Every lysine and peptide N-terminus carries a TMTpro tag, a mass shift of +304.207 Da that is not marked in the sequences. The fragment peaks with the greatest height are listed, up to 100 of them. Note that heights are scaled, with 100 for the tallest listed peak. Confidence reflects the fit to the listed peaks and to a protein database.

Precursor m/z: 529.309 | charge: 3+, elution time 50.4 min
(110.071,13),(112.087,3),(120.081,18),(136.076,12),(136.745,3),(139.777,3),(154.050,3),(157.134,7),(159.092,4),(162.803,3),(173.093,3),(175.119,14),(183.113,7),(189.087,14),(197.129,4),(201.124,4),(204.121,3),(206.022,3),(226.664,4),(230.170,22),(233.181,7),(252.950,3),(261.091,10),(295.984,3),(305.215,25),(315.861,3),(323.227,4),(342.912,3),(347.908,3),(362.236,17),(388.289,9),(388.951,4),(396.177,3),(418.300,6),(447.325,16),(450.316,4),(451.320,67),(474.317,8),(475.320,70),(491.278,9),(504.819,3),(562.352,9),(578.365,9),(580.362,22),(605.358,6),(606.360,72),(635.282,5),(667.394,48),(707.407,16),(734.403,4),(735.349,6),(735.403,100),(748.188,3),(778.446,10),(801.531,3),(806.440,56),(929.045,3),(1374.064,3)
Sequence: GLMEAISEK
Probability correct: 99%
Chemical formula: C57[13C]14H122N12[15N]4O21S
Monoisotopic mass: 1584.9042 Da
Bond coverage: 8 of 8
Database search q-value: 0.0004
Protein match: Grainyhead-like protein 2 homolog (GRHL2, Q6ISB3)
Location: 562-570
Precursor neutral mass: 1584.905 Da
Fragment assignments: 183.113 -> internal IS-H2O | 201.124 -> internal IS | 261.091 -> internal ME | 305.215 -> whole tag | 362.236 -> b1 | 447.325 -> a2 | 451.320 -> y1 | 475.320 -> b2 | 562.352 -> y2-H2O | 578.365 -> a3 | 580.362 -> y2 | 606.360 -> b3 | 667.394 -> y3 | 707.407 -> a4 | 735.403 -> b4 | 778.446 -> a5 | 806.440 -> b5

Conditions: Taxonomy: Homo sapiens. Conditions of this sample: strain: LNCaP; material: nuclear lysate. Digestion: trypsin. The measurements used Orbitrap Exploris 480 as the mass spectrometer and HCD for fragmentation.